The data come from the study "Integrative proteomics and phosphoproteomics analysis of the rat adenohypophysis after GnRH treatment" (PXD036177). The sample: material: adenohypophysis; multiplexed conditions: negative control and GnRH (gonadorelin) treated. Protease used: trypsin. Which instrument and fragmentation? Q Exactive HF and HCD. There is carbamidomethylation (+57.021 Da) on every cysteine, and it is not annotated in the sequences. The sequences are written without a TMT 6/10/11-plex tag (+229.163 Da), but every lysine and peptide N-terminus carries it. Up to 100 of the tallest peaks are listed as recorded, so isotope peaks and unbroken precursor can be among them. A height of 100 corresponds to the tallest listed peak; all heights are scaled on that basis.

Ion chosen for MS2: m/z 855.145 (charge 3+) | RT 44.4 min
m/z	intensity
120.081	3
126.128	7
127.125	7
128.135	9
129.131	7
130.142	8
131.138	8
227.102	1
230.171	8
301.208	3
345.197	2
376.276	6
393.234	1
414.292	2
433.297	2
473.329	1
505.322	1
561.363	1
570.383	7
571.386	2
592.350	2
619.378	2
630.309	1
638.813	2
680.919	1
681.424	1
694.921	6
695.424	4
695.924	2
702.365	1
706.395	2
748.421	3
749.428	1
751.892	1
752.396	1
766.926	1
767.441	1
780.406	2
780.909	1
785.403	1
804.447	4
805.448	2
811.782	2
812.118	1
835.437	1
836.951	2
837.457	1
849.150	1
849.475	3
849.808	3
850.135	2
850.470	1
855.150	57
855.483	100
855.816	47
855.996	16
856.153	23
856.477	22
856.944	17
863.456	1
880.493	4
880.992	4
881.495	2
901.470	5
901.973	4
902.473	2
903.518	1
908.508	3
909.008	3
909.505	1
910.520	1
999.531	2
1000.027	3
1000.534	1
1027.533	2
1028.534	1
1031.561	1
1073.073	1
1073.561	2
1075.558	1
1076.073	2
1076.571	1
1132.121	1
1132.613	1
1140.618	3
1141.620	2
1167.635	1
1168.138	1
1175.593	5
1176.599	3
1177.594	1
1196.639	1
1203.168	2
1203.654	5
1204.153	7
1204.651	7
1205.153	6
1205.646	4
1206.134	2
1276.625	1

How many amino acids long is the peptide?
Residues: 16.

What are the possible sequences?
ALFQDVQKPSQDEWGK
ID confidence: 0.99

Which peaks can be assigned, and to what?
855.483 = parent 3+ 13C, 855.150 = parent 3+, 855.816 = parent 3+ 13C2, 856.153 = parent 3+ 13C3, 128.135 = reporter ion, 130.142 = reporter ion, 131.138 = reporter ion, 230.171 = intact tag, 126.128 = reporter ion, 127.125 = reporter ion, 129.131 = reporter ion, 694.921 = b8 2+, 376.276 = y1, 1175.593 = y8, 695.424 = b8 2+ 13C, 804.447 = b5, 880.493 = y11 2+, 880.992 = y11 2+ 13C, 849.808 = parent-NH3 3+ 13C, 849.475 = parent-NH3 3+, 1176.599 = y8 13C, 908.508 = b12 2+, 748.421 = y4, 301.208 = b1, 120.081 = Imm-F, 909.008 = b12 2+ 13C, 414.292 = b2, 433.297 = y2, 881.495 = y11 2+ 13C2, 805.448 = b5 13C, 850.135 = parent-NH3 3+ 13C2, 619.378 = y3, 695.924 = b8 2+ 13C2, 766.926 = y9 2+, 561.363 = b3, 849.150 = parent-H2O 3+, 1132.613 = y15 2+ 13C, 850.470 = parent-NH3 3+ 13C3, 909.505 = b12 2+ 13C2, 1132.121 = y15 2+, 749.428 = y4 13C, 863.456 = y5, 1177.594 = y8 13C2, 903.518 = b6, 1075.558 = y14 2+
Likely interfering peptide: YYQTIEIPPK [z=2] - 473.329 = y2, 570.383 = y3, 785.403 = b4, 1027.533 = b6, 1140.618 = b7